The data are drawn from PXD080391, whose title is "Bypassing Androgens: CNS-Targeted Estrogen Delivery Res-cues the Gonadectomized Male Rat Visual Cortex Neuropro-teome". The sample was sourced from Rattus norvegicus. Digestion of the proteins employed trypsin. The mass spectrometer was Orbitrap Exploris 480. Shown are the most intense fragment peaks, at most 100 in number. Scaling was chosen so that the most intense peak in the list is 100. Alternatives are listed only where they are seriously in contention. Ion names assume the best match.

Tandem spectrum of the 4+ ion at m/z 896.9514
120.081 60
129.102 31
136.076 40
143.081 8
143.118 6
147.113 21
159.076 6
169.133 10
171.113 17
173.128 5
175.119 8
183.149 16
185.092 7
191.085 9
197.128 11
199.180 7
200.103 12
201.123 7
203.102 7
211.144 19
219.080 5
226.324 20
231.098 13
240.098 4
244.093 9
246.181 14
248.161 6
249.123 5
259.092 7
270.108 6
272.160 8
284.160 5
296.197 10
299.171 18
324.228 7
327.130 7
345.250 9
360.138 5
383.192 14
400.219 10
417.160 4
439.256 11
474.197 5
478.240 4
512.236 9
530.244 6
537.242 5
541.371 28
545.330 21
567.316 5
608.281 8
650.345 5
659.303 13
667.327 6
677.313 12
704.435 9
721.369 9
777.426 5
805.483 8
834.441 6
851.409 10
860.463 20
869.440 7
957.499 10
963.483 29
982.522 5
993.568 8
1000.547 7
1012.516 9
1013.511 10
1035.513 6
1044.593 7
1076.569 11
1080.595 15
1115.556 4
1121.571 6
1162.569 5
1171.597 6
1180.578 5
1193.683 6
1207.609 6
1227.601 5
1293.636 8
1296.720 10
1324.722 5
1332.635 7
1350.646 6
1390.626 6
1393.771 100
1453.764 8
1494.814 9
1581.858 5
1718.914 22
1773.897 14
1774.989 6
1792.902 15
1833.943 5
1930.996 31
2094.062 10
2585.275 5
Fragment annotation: {"y(1) +K": 147.113, "y(2) +V": 246.181, "y(3) +V": 345.250, "y(3)++": 173.128, "y(5) +PV": 541.371, "y(6) +Y": 704.435, "y(7) +T": 805.483, "y(9) +ST": 993.568, "y(10) +S": 1080.595, "y(11) +L": 1193.683, "y(12) +M": 1324.722, "y(13) +E": 1453.764, "y(14) +K": 1581.858, "y(15) +H": 1718.914, "y(16) +N[Deamidated]": 1833.943, "y(17) +P": 1930.996, "y(18) +Y": 2094.062, "y(20)++ +TF": 1171.597, "y(22) +DQ": 2585.275, "b(2) +LG": 171.113, "b(3) +T": 272.160, "b(5) +EE": 530.244, "b(6) +F": 677.313, "b(10)": 1115.556, "y(1)-H2O": 129.102, "b(4)-H2O": 383.192, "b(5)-H2O": 512.236, "b(6)-H2O": 659.303, "b(8)-H2O": 869.440, "b(9)-H2O": 982.522, "a(2)": 143.118, "precursor++": 1792.902, "int. PVV": 296.197, "int. PLI": 324.228, "int. TEE": 360.138, "int. GTEE": 417.160, "int. PLID": 439.256, "int. PN[Deamidated]HK": 478.240, "int. PLIDQ": 567.316, "imm F": 120.081, "imm Y": 136.076}
Leading candidate: LGTEEFPLIDQTFYPN[Deamidated]HKEMLSSTTYPVVVK (strong)
Elemental formula: C165H250N36O51S | Explained intensity: 45% | Bonds covered: 23 of 30 | Protein's organism: Rattus norvegicus